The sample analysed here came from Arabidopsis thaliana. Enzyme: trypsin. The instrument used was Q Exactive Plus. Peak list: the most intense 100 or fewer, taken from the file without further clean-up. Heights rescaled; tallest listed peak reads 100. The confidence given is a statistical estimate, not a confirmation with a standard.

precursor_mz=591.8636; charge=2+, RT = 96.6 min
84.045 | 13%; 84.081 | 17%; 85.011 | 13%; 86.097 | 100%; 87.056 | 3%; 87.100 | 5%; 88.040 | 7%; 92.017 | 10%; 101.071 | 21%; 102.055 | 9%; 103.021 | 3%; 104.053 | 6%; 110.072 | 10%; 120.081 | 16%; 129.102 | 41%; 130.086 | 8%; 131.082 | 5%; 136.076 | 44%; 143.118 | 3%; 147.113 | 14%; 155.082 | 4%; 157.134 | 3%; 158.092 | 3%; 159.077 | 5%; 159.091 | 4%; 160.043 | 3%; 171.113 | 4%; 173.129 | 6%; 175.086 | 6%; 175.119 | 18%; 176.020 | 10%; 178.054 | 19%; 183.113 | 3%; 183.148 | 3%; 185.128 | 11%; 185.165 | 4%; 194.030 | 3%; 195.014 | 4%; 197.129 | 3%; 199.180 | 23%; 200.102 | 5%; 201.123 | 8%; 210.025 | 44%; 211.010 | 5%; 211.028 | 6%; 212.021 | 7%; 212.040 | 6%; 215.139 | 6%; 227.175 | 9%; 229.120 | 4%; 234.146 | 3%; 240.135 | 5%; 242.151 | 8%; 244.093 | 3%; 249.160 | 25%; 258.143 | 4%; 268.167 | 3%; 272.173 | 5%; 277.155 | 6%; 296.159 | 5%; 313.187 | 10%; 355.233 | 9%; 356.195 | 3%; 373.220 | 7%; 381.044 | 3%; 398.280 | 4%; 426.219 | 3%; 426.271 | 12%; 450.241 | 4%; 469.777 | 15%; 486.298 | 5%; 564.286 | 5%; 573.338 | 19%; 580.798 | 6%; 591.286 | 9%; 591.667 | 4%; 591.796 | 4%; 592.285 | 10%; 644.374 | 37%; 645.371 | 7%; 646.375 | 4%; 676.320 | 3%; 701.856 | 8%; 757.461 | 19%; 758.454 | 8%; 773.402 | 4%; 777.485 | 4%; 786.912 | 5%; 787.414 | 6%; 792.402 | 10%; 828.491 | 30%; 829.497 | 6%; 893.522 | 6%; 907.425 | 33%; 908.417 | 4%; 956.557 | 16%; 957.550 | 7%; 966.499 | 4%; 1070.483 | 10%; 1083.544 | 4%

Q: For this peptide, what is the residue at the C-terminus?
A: It is arginine (R).

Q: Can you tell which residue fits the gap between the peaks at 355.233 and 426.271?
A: Peak-to-peak difference 71.038; matches alanine (A), residue mass 71.037.

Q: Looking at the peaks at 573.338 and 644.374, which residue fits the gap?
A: Gap of 71.036 observed, consistent with residue mass 71.037 for alanine (A).

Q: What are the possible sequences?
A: ILQAIASLPTR (confidence 99%)

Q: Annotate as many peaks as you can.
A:
- 175.119: y1
- 373.220: y3
- 486.298: y4
- 573.338: y5
- 644.374: y6
- 757.461: y7
- 828.491: y8
- 956.557: y9
- 227.175: b2
- 355.233: b3
- 426.271: b4
- 158.092: y1-17
- 356.195: y3-17
- 469.777: y9-18(2+)
- 199.180: a2
- 313.187: internal-LQA
- 84.045: Q-17 immonium
- 86.097: L/I immonium
- 101.071: Q immonium
- 87.100: L/I immonium M+1
- 829.497: y8 M+1
Apparently also in the isolation window: LYDDLNAGFR/2 at m/z 592.29, with b2 277.155, y5 564.286, y7 792.402, y8 907.425, y9 1070.483